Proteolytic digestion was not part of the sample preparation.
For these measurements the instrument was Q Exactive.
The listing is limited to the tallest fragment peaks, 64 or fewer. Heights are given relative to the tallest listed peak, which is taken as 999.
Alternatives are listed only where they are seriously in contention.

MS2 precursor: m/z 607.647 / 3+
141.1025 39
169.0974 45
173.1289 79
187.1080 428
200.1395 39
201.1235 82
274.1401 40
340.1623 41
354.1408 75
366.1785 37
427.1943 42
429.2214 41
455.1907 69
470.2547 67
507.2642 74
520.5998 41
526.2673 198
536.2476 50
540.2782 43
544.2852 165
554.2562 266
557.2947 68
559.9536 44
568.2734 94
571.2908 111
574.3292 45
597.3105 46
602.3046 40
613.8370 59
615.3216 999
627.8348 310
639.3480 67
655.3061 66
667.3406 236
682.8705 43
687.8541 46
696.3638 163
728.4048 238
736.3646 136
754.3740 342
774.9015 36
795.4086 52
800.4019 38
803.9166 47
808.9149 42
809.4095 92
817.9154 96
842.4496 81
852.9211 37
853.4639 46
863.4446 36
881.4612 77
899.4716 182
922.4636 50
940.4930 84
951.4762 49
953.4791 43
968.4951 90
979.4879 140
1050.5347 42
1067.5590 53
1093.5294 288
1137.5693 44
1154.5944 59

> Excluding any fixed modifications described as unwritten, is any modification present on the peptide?
No, nothing to report.

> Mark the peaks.
  187.1080 y2
  274.1401 y3
  544.2852 y5
  615.3216 y6
  728.4048 y7
  842.4496 y8
  899.4716 y9
  1067.5590 y11
  1154.5944 y12
  201.1235 b2
  554.2562 b5
  667.3406 b6
  754.3740 b7
  922.4636 b9
  979.4879 b10
  1093.5294 b11
  817.9154 b16²⁺
  169.0974 y2-H2O
  597.3105 y6-H2O
  881.4612 y9-H2O
  953.4791 y10-NH3
  1050.5347 y11-NH3
  1137.5693 y12-NH3
  852.9211 y17-NH3²⁺
  536.2476 b5-H2O
  736.3646 b7-H2O
  808.9149 b16-H2O²⁺
  809.4095 b16-NH3²⁺
  173.1289 a2
  639.3480 a6
  340.1623 internal PAGN
  354.1408 internal TDH
  366.1785 internal DHI
  429.2214 internal ARNS
  455.1907 internal TTDH

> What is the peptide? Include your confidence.
VTTDHISPAGNIARNSPA (almost certain)

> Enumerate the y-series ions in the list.
y2, y3, y5, y6, y7, y8, y9, y11 and y12.

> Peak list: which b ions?
b2, b5, b6, b7, b9, b10, b11 and b16.

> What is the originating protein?
Cytoplasmic aconitate hydratase (Aco1, P28271, Mus musculus), residues 675 to 692.

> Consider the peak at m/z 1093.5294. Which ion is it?
m/z 1093.5294 is due to b11, that is, the first 11 residues (VTTDHISPAGN), charge 1+.